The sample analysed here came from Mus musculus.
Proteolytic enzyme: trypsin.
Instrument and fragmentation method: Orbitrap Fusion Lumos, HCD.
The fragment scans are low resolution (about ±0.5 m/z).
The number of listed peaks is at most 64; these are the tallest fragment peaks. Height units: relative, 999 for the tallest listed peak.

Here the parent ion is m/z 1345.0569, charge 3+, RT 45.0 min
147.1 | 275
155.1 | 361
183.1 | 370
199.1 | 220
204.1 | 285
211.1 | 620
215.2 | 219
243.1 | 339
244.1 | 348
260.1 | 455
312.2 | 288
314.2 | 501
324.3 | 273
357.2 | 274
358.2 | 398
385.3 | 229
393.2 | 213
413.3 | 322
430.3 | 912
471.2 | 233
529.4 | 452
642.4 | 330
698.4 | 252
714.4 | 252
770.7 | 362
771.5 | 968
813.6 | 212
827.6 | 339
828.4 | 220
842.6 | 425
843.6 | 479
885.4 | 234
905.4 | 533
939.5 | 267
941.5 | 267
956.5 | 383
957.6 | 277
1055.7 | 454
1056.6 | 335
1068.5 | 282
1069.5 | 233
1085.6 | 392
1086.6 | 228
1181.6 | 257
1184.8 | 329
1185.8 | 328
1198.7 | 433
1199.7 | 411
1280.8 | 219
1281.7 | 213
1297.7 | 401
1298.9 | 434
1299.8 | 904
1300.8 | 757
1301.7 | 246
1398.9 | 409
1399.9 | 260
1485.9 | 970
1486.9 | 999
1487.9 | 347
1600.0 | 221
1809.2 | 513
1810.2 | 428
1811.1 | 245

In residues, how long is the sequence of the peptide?
Residues: 37.

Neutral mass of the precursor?
M = (m/z − 1.00728) × 3 = 4032.149 Da.

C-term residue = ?
Lysine, K.

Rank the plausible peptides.
LEAVSDNNLELVNEILEDITPLISVDENVAELVGILK
Match confidence: secure, 99%

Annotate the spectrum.
1486.9 = y14 13C; 1485.9 = y14; 771.5 = y7; 430.3 = y4; 1299.8 = y12; 1300.8 = y12 13C; 1809.2 = y17; 314.2 = b3; 843.6 = b8; 260.1 = y2; 1055.7 = y10; 529.4 = y5; 1198.7 = b11; 1810.2 = y17 13C; 842.6 = y8; 1199.7 = b11 13C; 1398.9 = y13; 1297.7 = b12; 1085.6 = b10; 956.5 = b9; 243.1 = b2; 1056.6 = y10 13C; 642.4 = y6; 1184.8 = y11; 413.3 = b4; 1068.5 = b10-NH3; 957.6 = b9 13C; 147.1 = y1; 939.5 = b9-NH3; 941.5 = y9; 1399.9 = y13 13C; 1181.6 = b11-NH3; 1069.5 = b10-NH3 13C; 385.3 = a4; 1086.6 = b10 13C; 215.2 = a2; 1280.8 = b12-NH3

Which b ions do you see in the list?
b2, b3, b4, b8, b9, b10, b11 and b12.

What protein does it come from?
Protein PALS2 (Pals2, Q9JLB0), residues 49 to 85.

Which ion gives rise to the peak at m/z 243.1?
m/z 243.1 is assigned as b2, that is, the first 2 residues (LE), charge 1+.

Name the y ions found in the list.
y1, y2, y4, y5, y6, y7, y8, y9, y10, y11, y12, y13, y14 and y17.